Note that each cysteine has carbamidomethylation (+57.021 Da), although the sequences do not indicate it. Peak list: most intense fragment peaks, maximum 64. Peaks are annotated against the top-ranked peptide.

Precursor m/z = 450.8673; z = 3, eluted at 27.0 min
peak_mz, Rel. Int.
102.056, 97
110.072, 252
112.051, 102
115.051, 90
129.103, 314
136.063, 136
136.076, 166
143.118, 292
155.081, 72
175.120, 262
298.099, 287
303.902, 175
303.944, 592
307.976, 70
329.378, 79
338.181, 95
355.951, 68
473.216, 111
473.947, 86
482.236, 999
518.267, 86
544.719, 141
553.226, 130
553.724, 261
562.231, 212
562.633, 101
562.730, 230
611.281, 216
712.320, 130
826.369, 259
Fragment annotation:
imm(E)	102.056
imm(H)	110.072
b2	115.051
imm(Y)	136.076
y1	175.120
internal CH	298.099
y2	338.181
y8-H2O(2+)	473.216
y4	482.236
y9-H2O(2+)	553.226
y9-NH3(2+)	553.724
y9(2+)	562.231
y9(2+) M+1	562.730
y5	611.281
y6	712.320
y7	826.369
Proposed sequence: GGICHNTEGSYR
Match probability: 0.99
Chemical formula: C54H83N19O20S | Monoisotopic mass: 1349.5782 Da | Precursor mass error: +1.3 ppm | Explained intensity: 62% | Bonds covered: 8 of 11 | Species: Mus musculus | Neutral mass: 1349.580 Da

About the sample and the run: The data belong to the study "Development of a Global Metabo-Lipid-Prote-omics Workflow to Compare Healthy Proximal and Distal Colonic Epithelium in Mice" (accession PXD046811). This sample is of Mus musculus origin. Conditions of this sample: genotype: wild type; health: healthy. For digestion, trypsin was used. Fragment spectra were generated by HCD and measured on Q Exactive HF-X.